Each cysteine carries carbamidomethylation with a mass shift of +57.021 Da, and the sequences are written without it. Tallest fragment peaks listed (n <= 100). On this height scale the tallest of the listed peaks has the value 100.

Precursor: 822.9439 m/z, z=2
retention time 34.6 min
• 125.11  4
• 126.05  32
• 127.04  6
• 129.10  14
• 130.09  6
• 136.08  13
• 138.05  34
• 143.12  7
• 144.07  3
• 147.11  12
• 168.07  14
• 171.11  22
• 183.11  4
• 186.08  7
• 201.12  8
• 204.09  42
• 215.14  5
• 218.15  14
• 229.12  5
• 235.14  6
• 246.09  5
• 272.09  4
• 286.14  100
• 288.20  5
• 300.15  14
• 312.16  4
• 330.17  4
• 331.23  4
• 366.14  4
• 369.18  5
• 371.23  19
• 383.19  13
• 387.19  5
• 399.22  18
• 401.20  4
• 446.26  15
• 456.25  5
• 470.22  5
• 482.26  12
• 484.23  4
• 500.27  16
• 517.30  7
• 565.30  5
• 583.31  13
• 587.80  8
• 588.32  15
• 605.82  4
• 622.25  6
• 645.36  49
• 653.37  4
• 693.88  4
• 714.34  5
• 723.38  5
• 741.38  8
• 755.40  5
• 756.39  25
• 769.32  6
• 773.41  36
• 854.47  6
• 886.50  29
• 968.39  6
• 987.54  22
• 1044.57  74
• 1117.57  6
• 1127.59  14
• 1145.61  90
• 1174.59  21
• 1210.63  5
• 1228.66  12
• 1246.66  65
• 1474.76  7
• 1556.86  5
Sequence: VADLTTGTIQGAADLAK
Probability: 99%
Formula: C70H121N19O26; Bond coverage: 14 of 16; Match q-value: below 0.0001; Precursor neutral mass: 1643.873 Da; Order not shown by the fragments: V1-A2, G11-A12
Peak annotations: 129.10: y1-H2O, 130.09: y1-NH3, 143.12: a2, 147.11: y1, 171.11: b2, 201.12: y2-NH3, 215.14: int(LT), 218.15: y2, 229.12: int(DL), 286.14: b3, 300.15: int(ADL), 312.16: int(DLT-H2O), 330.17: int(DLT), 331.23: y3, 371.23: a4, 399.22: b4, 401.20: int(ADLT), 446.26: y4, 482.26: b5-H2O, 500.27: b5, 517.30: y5, 583.31: b6-H2O, 645.36: y7, 741.38: b8-H2O, 755.40: y8-H2O, 756.39: y8-NH3, 773.41: y8, 854.47: b9-H2O, 886.50: y9, 987.54: y10, 1044.57: y11, 1127.59: y12-H2O, 1145.61: y12, 1228.66: y13-H2O, 1246.66: y13, 1474.76: y15

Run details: Sample from Nezara viridula. Digestion enzyme: trypsin. The measurements were made on Q Exactive Plus.